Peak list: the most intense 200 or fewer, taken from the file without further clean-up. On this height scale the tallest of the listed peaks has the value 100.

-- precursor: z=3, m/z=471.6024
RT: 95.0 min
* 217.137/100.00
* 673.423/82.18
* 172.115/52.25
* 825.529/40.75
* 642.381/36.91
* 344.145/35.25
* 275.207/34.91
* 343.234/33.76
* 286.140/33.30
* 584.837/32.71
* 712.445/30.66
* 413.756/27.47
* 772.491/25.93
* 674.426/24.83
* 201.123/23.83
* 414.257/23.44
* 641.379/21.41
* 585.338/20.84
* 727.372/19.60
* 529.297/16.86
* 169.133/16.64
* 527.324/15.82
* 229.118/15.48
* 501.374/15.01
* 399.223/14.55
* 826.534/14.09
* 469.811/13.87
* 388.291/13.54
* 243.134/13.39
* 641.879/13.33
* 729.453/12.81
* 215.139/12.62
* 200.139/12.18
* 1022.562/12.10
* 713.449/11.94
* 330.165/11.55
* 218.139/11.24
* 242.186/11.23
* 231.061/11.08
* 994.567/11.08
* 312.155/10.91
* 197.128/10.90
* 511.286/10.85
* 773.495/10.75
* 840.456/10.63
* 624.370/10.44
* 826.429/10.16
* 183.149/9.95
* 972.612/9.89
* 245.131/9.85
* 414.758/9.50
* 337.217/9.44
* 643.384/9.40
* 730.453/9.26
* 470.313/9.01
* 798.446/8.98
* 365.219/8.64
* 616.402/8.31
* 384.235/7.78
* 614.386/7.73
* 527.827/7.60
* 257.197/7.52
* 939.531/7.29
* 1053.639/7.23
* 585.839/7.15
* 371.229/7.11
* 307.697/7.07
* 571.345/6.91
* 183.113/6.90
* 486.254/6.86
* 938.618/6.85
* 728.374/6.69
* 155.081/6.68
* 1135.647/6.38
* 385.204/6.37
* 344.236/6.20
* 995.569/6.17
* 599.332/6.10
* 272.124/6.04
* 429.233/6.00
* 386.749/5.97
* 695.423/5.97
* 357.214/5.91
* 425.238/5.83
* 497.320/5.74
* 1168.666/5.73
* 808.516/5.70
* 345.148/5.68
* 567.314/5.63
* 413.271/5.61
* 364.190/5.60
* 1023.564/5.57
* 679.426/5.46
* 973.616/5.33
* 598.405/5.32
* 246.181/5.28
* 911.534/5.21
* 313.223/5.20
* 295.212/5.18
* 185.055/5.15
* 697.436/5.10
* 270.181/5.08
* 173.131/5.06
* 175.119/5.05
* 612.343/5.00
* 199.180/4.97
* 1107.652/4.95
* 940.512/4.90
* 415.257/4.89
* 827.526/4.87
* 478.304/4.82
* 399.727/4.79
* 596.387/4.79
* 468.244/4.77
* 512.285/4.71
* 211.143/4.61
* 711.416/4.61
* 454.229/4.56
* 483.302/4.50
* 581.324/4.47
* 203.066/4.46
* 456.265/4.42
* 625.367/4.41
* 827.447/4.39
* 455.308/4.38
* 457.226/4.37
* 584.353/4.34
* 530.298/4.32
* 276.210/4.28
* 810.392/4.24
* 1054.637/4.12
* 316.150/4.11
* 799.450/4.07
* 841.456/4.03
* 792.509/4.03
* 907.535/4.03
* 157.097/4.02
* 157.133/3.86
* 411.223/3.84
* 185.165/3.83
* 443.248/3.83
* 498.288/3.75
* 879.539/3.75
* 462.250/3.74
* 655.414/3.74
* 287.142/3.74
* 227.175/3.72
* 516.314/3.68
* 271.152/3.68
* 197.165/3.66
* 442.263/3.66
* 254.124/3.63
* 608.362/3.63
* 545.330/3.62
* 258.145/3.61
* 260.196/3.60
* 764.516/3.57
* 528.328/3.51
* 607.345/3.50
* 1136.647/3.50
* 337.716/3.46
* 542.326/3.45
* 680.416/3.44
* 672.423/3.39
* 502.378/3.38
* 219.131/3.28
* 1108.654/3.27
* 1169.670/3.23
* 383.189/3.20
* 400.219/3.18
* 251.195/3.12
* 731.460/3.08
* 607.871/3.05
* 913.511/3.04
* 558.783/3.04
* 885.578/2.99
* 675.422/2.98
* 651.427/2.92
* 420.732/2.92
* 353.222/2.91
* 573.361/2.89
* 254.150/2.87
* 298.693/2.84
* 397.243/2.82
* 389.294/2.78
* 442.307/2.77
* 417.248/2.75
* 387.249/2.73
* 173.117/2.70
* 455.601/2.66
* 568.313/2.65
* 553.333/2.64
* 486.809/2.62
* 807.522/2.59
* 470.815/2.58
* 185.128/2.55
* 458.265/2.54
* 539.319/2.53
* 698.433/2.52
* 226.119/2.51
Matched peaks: y2 (246.181), y3 (343.234), y4 (442.307), y5 (598.405), y6 (712.445), y7 (825.529), y7++ (413.271), y8 (938.618), y8++ (469.811), y9 (1053.639), y9++ (527.324), y10 (1168.666), y10++ (584.837), y11++ (641.379), b2 (245.131), b8++ (486.254), y6-NH3 (695.423), a2 (217.137), int(LDD) (344.145), int(LNR) (384.235), int(LDDI) (457.226), int(LNRV) (483.302), int(ILNR) (497.320), a2 13C (218.139), y3 13C (344.236), int(LDD) 13C (345.148), y8++ 13C (470.313), y8++ 13C2 (470.815), y9++ 13C (527.827), y9++ 13C2 (528.328), y10++ 13C (585.338), y10++ 13C2 (585.839), y11++ 13C (641.879), y6 13C (713.449), y7 13C (826.534), y9 13C (1054.637), y10 13C (1169.670)
Call: MLDDILNRVPVK
P(correct): 99%
Elemental formula: C62H109N17O18S | Precursor mass error: -0.2 ppm | Matched intensity: 30% | Bond coverage: 10 of 11 | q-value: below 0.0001 | Protein's organism: Ruegeria pomeroyi | Precursor neutral mass: 1411.785 Da | Stretches of unproven order: V11-K12
Probably co-isolated: AKLESLVGDLIKK, 3+, precursor 471.96. Ions: b2 (200.139), y2 (275.207), b3 (313.223), y3 (388.291), b4 (442.263), y4 (501.374), b5 (529.297), y5 (616.402), b6 (642.381), y6 (673.423), y7 (772.491), y8 (885.578), y9 (972.612)

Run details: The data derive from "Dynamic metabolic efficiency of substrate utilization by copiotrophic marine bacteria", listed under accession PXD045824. The study covers Alteromonas macleodii and Ruegeria pomeroyi DSS-3. Sample conditions: strain: DSS-3; material: cells; medium: glucose + acetate. Cleavage enzyme: trypsin. What were the spectra measured on? Orbitrap Fusion.